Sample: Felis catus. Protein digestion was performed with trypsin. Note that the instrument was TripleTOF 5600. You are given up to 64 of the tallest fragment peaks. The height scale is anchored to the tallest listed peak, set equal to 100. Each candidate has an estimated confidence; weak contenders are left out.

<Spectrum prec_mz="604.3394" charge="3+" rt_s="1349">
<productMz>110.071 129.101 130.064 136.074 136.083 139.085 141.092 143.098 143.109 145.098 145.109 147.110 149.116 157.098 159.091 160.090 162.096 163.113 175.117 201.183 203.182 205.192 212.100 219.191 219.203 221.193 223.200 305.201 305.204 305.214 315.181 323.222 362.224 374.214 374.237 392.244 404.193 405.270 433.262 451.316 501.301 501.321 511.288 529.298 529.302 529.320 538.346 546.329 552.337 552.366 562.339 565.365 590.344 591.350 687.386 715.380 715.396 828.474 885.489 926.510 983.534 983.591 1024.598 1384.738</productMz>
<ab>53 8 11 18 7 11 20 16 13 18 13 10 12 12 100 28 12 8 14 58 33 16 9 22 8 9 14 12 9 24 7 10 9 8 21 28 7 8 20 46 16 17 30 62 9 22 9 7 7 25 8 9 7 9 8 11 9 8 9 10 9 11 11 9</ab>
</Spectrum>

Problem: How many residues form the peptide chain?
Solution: The peptide has 10 residues.

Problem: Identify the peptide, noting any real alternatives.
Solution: [iTRAQ8plex]-SHWLGPNYTK[iTRAQ8plex]
Est. probability: 99%

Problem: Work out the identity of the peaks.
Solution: Imm-H 110.071, Imm-Y 136.074, Imm-W 159.091, cleaved tag 305.214, b1 392.244, y1 451.316, a2 501.301, b2-H2O 511.288, b2 529.302, y2 552.366, a3 687.386, b3 715.380, b4 828.474, b5 885.489, y5 926.510, y6 983.534

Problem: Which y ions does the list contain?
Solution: y1, y2, y5 and y6.

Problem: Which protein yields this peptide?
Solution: AMP deaminase (SIN3B, A0ABI7ZUY6), residues 909 to 918.

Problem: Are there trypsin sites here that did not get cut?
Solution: No site was missed.

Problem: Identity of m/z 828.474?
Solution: What appears at m/z 828.474 is b4, namely the first 4 residues (SHWL), charge 1+.